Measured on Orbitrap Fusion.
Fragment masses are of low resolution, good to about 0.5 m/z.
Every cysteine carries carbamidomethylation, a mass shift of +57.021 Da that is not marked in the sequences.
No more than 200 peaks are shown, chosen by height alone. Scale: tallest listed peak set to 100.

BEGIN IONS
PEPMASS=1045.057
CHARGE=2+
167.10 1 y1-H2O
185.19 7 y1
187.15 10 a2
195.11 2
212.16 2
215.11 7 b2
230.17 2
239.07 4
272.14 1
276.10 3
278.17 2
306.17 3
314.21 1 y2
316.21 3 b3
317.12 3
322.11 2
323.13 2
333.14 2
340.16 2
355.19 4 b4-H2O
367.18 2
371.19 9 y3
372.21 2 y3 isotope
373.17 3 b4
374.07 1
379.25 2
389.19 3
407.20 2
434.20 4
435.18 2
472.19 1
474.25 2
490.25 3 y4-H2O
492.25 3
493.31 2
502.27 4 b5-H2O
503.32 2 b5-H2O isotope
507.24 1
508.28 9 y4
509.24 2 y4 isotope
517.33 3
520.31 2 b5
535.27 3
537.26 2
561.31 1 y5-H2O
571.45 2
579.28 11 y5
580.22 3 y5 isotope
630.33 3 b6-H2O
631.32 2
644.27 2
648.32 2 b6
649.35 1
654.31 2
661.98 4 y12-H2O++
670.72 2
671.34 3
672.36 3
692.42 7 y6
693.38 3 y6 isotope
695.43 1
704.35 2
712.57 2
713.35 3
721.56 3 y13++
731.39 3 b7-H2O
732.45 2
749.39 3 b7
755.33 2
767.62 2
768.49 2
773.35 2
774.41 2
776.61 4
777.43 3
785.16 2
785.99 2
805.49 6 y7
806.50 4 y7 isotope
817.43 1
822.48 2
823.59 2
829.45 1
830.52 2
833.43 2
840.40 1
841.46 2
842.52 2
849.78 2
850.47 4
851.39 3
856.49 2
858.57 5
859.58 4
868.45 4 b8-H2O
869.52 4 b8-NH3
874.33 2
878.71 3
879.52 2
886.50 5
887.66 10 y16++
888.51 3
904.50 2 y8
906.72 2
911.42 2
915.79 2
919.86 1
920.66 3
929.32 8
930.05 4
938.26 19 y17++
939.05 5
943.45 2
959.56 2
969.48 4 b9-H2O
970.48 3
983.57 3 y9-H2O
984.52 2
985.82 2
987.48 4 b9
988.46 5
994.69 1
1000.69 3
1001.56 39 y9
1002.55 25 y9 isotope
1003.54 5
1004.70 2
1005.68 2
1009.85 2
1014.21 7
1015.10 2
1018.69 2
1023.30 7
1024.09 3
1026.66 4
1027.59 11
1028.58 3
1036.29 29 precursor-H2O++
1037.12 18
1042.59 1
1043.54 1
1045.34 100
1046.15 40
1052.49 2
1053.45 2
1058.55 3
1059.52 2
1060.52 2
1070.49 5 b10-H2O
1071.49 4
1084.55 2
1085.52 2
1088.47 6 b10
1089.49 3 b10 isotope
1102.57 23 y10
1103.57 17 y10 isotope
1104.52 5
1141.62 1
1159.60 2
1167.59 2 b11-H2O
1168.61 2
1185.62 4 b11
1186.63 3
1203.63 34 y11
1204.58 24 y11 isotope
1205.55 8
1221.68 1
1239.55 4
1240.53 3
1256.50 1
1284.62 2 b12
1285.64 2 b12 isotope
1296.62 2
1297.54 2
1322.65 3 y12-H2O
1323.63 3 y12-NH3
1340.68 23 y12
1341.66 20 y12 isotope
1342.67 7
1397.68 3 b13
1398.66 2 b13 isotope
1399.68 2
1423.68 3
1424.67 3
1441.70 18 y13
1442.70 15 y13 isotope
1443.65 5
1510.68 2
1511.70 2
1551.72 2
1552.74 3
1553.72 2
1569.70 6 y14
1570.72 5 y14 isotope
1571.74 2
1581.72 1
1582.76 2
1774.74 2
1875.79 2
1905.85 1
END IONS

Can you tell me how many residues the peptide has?
Residues: 19.

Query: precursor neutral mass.
Neutral mass = 2 × (m/z − 1.00728) = 2088.099 Da.

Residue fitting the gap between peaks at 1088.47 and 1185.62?
Between the peaks lies a gap of 97.15, matching proline (P), for which the residue mass is 97.05.

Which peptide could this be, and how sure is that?
TITGFQTHTTPVLLAHGER[Label:13C(6)15N(4)]
Probability correct: 99%
Alternatives: -